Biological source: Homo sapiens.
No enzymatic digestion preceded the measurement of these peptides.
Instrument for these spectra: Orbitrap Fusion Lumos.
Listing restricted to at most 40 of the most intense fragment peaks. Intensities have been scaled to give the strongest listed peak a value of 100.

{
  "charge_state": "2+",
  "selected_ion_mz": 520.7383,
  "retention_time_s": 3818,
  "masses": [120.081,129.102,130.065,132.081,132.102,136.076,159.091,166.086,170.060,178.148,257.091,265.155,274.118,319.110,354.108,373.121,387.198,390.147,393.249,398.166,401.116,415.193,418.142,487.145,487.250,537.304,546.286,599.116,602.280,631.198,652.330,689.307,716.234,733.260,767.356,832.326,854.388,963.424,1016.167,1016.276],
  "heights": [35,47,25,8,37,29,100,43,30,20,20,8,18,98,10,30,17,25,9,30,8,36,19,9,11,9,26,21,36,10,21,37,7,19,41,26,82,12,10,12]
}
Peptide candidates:
#1 WSDDGSKVF, very strong
Mass error: +0.9 ppm | Matched intensity: 34% | Bonds covered: 7 of 8 | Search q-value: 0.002 | Protein match: mRNA export factor RAE1 (RAE1, P78406) | Protein's organism: Homo sapiens | Neutral mass: 1039.462 Da | Stretches of unproven order: G5-S6
Explained peaks:
mz,ion
120.081,Imm-F
159.091,Imm-W
166.086,y1
265.155,y2
274.118,b2
393.249,y3
537.304,y5
652.330,y6
767.356,y7
854.388,y8